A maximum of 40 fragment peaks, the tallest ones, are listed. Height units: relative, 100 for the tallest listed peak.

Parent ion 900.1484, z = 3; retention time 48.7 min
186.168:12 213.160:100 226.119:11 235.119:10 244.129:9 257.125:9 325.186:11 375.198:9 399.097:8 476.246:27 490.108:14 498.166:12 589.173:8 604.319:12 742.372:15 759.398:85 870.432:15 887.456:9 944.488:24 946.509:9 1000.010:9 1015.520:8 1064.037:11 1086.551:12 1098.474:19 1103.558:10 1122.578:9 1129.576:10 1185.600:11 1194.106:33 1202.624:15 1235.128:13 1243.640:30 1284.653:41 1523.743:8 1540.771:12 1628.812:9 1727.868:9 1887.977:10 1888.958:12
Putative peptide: VIVGSVQQPHIQQPTAQQPSVTNNK (0.90)
Mods: none
Formula: C116H192N36O38
Calculated monoisotopic mass: 2697.4198 Da
Backbone bonds with an ion: 11 of 24
Protein: WD domain containing protein (EHI_103410, A0A8U0WQ03)
Residues: 717-741
Protein's organism: Entamoeba histolytica
Measured neutral mass: 2697.423 Da
Order not shown by the fragments: V1-I2, G4-Q8, P9-I11, P14-T15, P19-V21, N23-K25
Fragment assignments:
213.160: b2
226.119: internal QP
235.119: internal PH
244.129: y2-NH3
257.125: internal QQ
375.198: y3
476.246: y4
604.319: internal PHIQQ
742.372: y7-NH3
759.398: y7
870.432: y8-NH3
887.456: y8
944.488: y17²⁺
1000.010: y18-NH3²⁺
1015.520: y9
1064.037: y19-NH3²⁺
1086.551: y10
1185.600: y22-NH3²⁺
1194.106: y22²⁺
1235.128: y23-NH3²⁺
1243.640: y23²⁺
1284.653: y12
1523.743: y14-NH3
1540.771: y14
1887.977: y17

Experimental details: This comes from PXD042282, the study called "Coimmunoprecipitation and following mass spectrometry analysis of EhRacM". The sample was taken from Entamoeba histolytica HM-1:IMSS. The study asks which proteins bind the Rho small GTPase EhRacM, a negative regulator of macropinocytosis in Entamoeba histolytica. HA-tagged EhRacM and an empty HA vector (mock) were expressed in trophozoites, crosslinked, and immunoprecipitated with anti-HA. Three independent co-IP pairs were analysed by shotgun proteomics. The sample: strain: HM-1:IMSS; material: trophozoites; genotype: empty vector (pEhEx-HA mock); treatment: DSP crosslinking; medium: BIS medium; extract: anti-HA co-immunoprecipitation eluate. enzyme=trypsin. Spectra were acquired on Orbitrap Fusion Lumos.